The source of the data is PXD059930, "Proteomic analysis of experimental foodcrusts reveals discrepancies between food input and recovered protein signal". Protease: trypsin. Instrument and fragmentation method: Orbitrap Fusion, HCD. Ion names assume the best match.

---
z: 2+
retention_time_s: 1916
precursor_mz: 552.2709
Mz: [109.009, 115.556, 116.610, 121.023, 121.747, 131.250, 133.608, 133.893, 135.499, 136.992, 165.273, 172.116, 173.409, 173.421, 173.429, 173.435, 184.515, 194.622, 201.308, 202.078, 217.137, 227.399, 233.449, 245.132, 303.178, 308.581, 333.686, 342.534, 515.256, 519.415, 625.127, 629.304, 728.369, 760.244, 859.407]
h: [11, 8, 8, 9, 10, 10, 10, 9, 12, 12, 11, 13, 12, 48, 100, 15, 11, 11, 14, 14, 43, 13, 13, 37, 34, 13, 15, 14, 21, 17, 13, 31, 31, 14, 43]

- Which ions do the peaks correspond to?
  m/z 303.178: y2
m/z 515.256: y4
m/z 629.304: y5
m/z 728.369: y6
m/z 859.407: y7
m/z 245.132: b2
m/z 217.137: a2

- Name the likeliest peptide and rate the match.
  MLMVNPDQR
Confidence in the match: 0.99

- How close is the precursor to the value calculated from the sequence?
  Error in ppm: +0.8 (calculated m/z 552.2704).

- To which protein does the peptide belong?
  phosphorylase kinase (LOC106581056, A0A1S3NSQ1, Salmo salar), residues 268 to 276.

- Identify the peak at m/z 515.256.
  It is y4 at m/z 515.256: the last 4 residues (PDQR), charge 1+.

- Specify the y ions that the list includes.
  y2, y4, y5, y6 and y7.